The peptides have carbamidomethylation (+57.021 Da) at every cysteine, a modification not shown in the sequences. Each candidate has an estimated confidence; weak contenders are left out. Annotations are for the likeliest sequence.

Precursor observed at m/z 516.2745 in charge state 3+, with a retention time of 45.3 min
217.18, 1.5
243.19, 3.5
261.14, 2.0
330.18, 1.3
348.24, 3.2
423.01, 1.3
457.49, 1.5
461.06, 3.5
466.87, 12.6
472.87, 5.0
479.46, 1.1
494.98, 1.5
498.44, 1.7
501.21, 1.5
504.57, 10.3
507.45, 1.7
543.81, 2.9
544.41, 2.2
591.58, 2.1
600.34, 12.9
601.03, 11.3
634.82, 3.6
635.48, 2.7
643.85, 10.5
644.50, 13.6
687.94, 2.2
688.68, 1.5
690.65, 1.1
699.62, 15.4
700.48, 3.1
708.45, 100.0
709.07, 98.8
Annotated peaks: 348.24 (y3); 461.06 (y4); 644.50 (y11++); 687.94 (y12++); 543.81 (b10++); 600.34 (b11++); 643.85 (b12++); 708.45 (b13++); 243.19 (y2-H2O); 634.82 (b12-H2O++); 699.62 (b13-H2O++)
Sequence: GDSVRNSKIEISEL (prob. 99%)
Modifications: none | Bond coverage: 6 of 13 | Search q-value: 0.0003 | Protein match: Keratin, type II cytoskeletal 1 (KRT1, P04264) | Protein positions: 388-401 | Cleavage: one end was not made by the enzyme

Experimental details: The sample derives from Homo sapiens. Recorded for this sample: method: Orbitrap Fusion Lumos, chymotrypsin digest, CID. Protease: chymotrypsin. These are CID spectra. Fragment masses are of low resolution, good to about 0.5 m/z.